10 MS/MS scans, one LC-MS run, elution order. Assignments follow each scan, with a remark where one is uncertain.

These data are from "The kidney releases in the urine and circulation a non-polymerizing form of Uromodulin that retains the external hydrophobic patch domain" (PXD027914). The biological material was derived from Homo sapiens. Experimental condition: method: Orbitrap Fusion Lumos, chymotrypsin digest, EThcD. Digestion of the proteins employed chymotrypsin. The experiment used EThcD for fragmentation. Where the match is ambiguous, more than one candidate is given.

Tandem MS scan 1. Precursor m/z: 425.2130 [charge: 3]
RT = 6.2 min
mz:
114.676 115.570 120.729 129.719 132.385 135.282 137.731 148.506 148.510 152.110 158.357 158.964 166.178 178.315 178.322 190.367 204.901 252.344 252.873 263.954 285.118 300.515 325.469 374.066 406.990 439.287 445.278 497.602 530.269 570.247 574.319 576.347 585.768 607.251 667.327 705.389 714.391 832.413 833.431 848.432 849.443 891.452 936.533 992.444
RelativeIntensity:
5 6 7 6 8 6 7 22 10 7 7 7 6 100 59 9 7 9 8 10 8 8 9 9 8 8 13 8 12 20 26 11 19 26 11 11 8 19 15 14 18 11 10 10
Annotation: {"z5": 570.247, "c5": 705.389, "c7": 891.452, "c4": 576.347, "z8": 992.444, "c3": 439.287}
Candidate sequences:
1) HKRHEEGHML 0.90
Precursor error: +2.0 ppm

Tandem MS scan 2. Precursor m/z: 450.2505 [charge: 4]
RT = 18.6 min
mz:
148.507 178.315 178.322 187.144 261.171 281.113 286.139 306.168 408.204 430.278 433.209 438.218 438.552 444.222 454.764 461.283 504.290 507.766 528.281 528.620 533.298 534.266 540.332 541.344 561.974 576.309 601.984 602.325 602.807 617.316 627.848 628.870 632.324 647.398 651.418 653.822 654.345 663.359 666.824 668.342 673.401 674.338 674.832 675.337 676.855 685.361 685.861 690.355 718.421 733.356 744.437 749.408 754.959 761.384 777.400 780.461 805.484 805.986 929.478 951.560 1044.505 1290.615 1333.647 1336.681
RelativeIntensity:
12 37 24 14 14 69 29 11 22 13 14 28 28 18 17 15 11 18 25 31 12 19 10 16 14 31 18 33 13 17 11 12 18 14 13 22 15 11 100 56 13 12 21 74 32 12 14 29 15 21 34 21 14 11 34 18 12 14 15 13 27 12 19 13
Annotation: {"z7": 744.437, "y14(3+)": 528.620, "c9(2+)": 528.281, "c13(2+)": 749.408, "c7": 780.461, "c8(2+)": 454.764, "a2": 187.144, "c15(3+)": 561.974, "c12(2+) isotope": 685.861, "z6": 673.401, "c6": 651.418, "z4": 430.278, "c12(2+)": 685.361, "c11(2+)": 627.848}
Candidate sequences:
1) TIPPPKEQM(ox)AKDKVSL 0.99
Precursor error: +1.3 ppm

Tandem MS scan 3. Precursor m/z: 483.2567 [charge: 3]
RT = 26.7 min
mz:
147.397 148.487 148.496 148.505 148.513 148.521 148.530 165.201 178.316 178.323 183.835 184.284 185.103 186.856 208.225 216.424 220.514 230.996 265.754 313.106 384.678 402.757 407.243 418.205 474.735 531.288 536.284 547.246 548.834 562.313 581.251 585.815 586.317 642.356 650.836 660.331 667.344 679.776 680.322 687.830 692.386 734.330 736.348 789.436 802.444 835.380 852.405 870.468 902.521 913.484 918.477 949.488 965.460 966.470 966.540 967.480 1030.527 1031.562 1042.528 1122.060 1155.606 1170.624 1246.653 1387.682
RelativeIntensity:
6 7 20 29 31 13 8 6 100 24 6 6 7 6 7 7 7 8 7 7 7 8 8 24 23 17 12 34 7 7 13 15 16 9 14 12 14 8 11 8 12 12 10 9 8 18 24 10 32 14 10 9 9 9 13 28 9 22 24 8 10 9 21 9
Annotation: {"c5": 547.246, "z7": 902.521, "c9": 1042.528, "c4": 418.205, "z8": 1031.562, "z10": 1246.653, "c10(2+) isotope": 586.317, "c10(2+)": 585.815, "c11(2+)": 667.344, "c8": 913.484, "c6": 660.331, "z4": 536.284, "z5": 692.386, "c10": 1170.624, "z6": 789.436, "z3": 407.243}
Candidate sequences:
1) QGSQELPREKYL 0.99
Precursor error: +1.1 ppm

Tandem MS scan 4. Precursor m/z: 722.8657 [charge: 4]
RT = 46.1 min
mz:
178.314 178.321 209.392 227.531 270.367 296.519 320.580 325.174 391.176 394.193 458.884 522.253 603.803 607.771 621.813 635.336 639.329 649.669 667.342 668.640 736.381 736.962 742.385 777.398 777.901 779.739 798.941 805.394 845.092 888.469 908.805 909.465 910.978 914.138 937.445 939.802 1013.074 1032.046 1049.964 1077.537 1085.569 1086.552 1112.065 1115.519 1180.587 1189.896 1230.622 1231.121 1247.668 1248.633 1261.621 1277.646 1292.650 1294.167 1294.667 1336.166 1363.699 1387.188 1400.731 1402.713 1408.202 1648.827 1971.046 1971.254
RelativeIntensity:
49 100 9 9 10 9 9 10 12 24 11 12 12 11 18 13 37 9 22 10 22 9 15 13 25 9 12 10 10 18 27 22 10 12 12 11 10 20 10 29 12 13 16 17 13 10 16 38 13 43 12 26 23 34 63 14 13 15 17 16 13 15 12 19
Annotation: {"c24(2+) isotope": 1294.667, "z22(2+)": 1248.633, "c24(2+)": 1294.167, "z19(2+)": 1077.537, "c25(3+)": 908.805, "c4": 394.193, "c7": 736.381, "z5": 667.342, "c20(2+)": 1032.046, "z10(2+)": 621.813, "c17(2+)": 888.469, "c21(2+)": 1112.065, "z13(2+)": 742.385, "c6": 635.336, "c22(2+)": 1180.587, "c5": 522.253}
Candidate sequences:
1) TTSSQLTLPATQC(cam)LAGKSVTC(cam)HVKHY 0.90
Precursor error: +0.6 ppm

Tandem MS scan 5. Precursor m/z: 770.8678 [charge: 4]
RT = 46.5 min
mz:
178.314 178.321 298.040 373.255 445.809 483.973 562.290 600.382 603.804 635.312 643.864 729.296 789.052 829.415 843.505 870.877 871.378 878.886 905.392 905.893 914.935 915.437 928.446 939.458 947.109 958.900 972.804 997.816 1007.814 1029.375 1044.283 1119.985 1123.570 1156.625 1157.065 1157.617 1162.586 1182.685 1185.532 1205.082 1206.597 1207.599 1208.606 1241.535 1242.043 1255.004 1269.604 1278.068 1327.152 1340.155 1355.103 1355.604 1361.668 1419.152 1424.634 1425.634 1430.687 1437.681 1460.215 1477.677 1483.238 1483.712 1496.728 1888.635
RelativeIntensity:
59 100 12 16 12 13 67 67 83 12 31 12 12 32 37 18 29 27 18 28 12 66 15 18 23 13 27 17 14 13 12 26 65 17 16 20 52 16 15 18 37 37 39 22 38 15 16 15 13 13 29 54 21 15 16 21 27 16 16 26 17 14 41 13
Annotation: {"c6": 600.382, "c17(2+)": 915.437, "z25(2+) isotope": 1355.604, "z22(2+) isotope": 1242.043, "c8": 843.505, "c15(2+)": 829.415, "z25(2+)": 1355.103, "c27(3+)": 972.804, "z20(2+)": 1119.985, "z22(2+)": 1241.535, "c25(2+)": 1361.668, "z13 isotope": 1425.634, "c22(2+)": 1205.082, "c11": 1182.685, "c23(2+)": 1269.604, "c3": 373.255, "z13": 1424.634, "z26(2+)": 1419.152, "y23(2+)": 1278.068}
Candidate sequences:
1) INKAVGDKLPEC(cam)EADDGC(cam)PKPPEIAHGY 0.90
Precursor error: +1.4 ppm

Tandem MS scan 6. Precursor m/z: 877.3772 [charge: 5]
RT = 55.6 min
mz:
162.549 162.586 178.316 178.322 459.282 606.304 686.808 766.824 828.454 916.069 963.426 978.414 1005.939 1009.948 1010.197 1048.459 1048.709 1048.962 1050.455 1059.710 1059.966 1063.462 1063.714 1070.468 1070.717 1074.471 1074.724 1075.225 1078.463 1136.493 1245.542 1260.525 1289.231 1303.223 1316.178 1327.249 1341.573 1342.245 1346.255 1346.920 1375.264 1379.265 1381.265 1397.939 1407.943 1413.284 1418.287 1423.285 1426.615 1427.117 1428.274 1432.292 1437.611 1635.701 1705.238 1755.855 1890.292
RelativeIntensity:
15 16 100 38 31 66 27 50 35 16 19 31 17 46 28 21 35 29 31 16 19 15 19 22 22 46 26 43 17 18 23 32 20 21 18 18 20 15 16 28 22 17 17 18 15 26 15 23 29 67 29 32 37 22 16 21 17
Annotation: {"z24(2+) isotope": 1427.117, "c5": 606.304, "c13(2+)": 766.824, "c8": 978.414, "z24(2+)": 1426.615, "y18(2+)": 1048.962, "c12(2+)": 686.808, "c32(3+)": 1245.542, "y35(3+)": 1379.265, "c23(3+)": 916.069, "y34(3+)": 1346.255}
Candidate sequences:
1) SC(cam)VNKDPC(cam)HGVTC(cam)RPQETC(cam)KEQGGQGVC(cam)LPNYEATC(cam)W 0.90
Precursor error: +0.1 ppm

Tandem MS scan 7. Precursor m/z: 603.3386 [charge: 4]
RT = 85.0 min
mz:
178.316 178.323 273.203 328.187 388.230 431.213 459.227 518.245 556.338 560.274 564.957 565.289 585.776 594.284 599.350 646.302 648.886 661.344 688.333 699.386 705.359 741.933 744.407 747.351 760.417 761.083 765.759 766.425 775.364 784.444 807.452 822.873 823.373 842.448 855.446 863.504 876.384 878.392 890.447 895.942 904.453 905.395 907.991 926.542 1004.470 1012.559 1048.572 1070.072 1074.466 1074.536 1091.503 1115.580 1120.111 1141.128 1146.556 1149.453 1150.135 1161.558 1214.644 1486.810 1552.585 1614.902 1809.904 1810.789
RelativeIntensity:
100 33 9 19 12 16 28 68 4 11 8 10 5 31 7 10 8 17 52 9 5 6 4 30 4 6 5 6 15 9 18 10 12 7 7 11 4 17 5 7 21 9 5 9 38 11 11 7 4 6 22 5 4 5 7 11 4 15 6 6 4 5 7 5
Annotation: {"z16(2+)": 807.452, "c3": 388.230, "c20(2+)": 1048.572, "z20(2+)": 1012.559, "c16(2+)": 863.504, "c8": 926.542, "c2": 273.203, "c20(3+)": 699.386, "c12(2+)": 648.886, "z21(2+)": 1070.072, "c11(2+)": 599.350, "z8": 842.448, "z15+1": 1486.810, "z12": 1214.644, "c14(2+)": 741.933, "z16+1": 1614.902, "z11": 1115.580, "b22(3+)": 760.417}
Candidate sequences:
1) RVDLPAEKLASVSVSRTPDGSLL 0.99
Precursor error: +1.1 ppm

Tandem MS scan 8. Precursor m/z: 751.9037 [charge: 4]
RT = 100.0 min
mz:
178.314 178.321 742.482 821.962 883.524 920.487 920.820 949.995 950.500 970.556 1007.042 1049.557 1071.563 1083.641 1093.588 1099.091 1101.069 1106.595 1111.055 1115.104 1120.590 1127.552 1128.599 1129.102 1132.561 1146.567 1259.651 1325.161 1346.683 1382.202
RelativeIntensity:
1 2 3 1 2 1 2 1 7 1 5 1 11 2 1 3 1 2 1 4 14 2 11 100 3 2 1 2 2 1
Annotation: {"c6": 742.482, "z21(2+)": 1132.561, "b24(3+) isotope": 920.820, "z24(2+)": 1325.161, "y23-18(2+)": 1259.651, "c14(2+)": 821.962, "b24(3+)": 920.487}
Candidate sequences:
1) LILEKQKPDGVFQEDAPVIHQEMIGGL 0.60

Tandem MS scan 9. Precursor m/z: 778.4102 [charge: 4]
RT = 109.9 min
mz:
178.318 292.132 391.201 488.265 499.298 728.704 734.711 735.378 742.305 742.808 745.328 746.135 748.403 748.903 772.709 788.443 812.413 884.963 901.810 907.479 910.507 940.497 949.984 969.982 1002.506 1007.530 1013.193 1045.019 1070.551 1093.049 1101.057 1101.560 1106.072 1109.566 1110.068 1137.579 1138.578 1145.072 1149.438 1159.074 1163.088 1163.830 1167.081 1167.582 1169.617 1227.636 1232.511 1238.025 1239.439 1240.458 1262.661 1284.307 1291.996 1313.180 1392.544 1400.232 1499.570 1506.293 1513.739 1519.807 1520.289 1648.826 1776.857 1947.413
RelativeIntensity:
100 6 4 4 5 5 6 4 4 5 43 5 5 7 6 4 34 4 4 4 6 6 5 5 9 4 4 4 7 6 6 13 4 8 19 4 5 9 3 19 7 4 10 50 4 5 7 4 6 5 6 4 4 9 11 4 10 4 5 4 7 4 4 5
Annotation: {"b23(3+)": 812.413, "y20(2+) isotope": 1110.068, "z20(2+)": 1101.560, "y18(2+)": 1002.506, "b22-18(2+)": 1145.072, "y20(2+)": 1109.566, "y20-17(2+)": 1101.057, "c9": 910.507, "y2": 292.132, "b27(3+)": 940.497, "c5": 499.298, "b26(3+)": 907.479, "c17(2+)": 884.963, "z7": 788.443, "z4": 488.265, "y3": 391.201, "z28(3+)": 1013.193}
Candidate sequences:
1) GQPKANPTVTLFPPSSEELQANKATLVC(cam)L 0.90
Precursor error: -0.0 ppm

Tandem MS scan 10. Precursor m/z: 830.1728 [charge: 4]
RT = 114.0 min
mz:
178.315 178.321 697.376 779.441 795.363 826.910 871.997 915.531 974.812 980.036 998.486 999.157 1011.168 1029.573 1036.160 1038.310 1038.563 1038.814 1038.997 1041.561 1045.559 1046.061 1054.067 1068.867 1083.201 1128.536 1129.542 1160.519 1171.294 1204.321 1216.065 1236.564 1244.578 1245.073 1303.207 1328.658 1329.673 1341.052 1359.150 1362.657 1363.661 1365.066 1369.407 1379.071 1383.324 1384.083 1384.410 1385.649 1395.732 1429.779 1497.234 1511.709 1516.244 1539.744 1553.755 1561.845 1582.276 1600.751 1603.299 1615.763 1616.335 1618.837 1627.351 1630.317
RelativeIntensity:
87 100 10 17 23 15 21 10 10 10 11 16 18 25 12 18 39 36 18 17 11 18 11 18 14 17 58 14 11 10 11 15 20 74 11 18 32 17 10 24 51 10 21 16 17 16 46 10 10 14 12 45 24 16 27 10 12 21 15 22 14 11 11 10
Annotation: {"c16(2+)": 871.997, "c24(2+)": 1328.658, "c14(2+)": 779.441, "z20(2+)": 1160.519, "c13": 1429.779, "c27(2+)": 1497.234, "c27(3+)": 998.486, "z24(2+)": 1359.150, "c18(2+)": 980.036, "b13-17": 1395.732, "c26(3+)": 974.812}
Candidate sequences:
1) AVTSILRVAAEDWKKGDTFSC(cam)M(ox)VGHEALPL 0.90
Precursor error: +1.1 ppm